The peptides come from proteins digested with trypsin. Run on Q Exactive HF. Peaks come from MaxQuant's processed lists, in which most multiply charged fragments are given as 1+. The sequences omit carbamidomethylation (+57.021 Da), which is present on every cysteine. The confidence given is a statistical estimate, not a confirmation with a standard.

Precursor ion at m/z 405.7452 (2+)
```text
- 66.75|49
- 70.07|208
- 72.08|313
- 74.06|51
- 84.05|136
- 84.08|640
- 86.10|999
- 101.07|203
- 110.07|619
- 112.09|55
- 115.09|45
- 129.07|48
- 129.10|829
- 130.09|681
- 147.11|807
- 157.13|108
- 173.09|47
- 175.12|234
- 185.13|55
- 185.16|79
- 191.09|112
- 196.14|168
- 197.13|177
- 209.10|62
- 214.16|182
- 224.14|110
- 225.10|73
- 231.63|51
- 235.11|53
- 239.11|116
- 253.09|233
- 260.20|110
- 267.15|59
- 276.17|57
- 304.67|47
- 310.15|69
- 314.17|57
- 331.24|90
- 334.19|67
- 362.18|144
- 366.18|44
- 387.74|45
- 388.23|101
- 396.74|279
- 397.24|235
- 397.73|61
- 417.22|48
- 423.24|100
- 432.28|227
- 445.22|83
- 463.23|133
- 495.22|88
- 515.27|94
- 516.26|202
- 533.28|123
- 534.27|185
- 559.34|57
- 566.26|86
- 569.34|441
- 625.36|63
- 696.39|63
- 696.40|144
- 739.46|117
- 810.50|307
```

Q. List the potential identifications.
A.
* QLHTALK (prob. 98%)

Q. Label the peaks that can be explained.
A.
- 74.06: immonium T
- 84.05: immonium Q-NH3
- 84.08: immonium K-NH3
- 86.10: immonium L/I
- 101.07: a_1
- 110.07: immonium H
- 129.10: y_1-H2O
- 130.09: y_1-NH3
- 147.11: y_1
- 157.13: int(AL-CO)
- 173.09: int(TA)
- 185.13: int(AL)
- 214.16: a_2
- 224.14: b_2-H2O
- 231.63: b_4-H2O++
- 239.11: int(HT)
- 260.20: y_2
- 267.15: b_5-H2O++
- 276.17: y_5-H2O++
- 310.15: int(HTA)
- 331.24: y_3
- 362.18: b_3-NH3
- 396.74: p-H2O++
- 397.24: p-NH3++
- 423.24: int(LHTA)
- 432.28: y_4
- 463.23: b_4-NH3
- 533.28: b_5-H2O
- 534.27: b_5-NH3
- 569.34: y_5

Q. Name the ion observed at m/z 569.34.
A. It is y_5 at m/z 569.34: the last 5 residues (HTALK), charge 1+.

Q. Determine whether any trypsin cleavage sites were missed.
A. There are none.

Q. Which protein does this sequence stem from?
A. Large ribosomal subunit protein bL21 (rplU, A0ABY3Z751), residues 91 to 97.